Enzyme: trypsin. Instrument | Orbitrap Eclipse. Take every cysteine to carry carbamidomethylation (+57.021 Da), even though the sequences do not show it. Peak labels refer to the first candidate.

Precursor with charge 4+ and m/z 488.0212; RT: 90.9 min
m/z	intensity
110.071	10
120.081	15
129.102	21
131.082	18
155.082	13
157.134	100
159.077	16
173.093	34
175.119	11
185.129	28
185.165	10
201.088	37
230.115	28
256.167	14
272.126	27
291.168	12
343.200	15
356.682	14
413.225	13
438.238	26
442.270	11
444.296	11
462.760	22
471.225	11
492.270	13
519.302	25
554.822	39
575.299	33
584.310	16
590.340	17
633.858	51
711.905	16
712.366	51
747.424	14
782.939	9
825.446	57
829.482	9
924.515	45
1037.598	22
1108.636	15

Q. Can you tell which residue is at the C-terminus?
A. K = lysine.

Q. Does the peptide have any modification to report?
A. None.

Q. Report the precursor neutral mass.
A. 1948.056 Da, obtained as 4 × (m/z − 1.00728).

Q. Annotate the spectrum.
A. 291.168 y3, 438.238 y4, 575.299 y5, 712.366 y6, 356.682 y6²⁺, 825.446 y7, 413.225 y7²⁺, 924.515 y8, 462.760 y8²⁺, 1037.598 y9, 519.302 y9²⁺, 1108.636 y10, 554.822 y10²⁺, 590.340 y11²⁺, 633.858 y12²⁺, 711.905 y14²⁺, 747.424 y15²⁺, 782.939 y16²⁺, 185.129 b2, 256.167 b3, 584.310 b7, 129.102 y1-H2O, 157.134 a2, 131.082 internal-SA-CO, 159.077 internal-SA, 173.093 internal-AE-CO, 201.088 internal-AE, 230.115 internal-SAA, 272.126 internal-AEA, 343.200 internal-SAAL, 110.071 imm. H, 120.081 imm. F

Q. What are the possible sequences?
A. AIAEAAGVSAALVIHHFGSK
Match probability: 99%

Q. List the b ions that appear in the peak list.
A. b2, b3 and b7.

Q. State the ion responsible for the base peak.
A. What appears at m/z 157.134 is a2, namely the first 2 residues (AI), charge 1+, minus CO.

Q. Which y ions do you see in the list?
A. y3, y4, y5, y6, y7, y8, y9, y10, y11, y12, y14, y15 and y16.

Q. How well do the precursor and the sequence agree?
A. Calculated m/z: 488.0205; error: +1.4 ppm.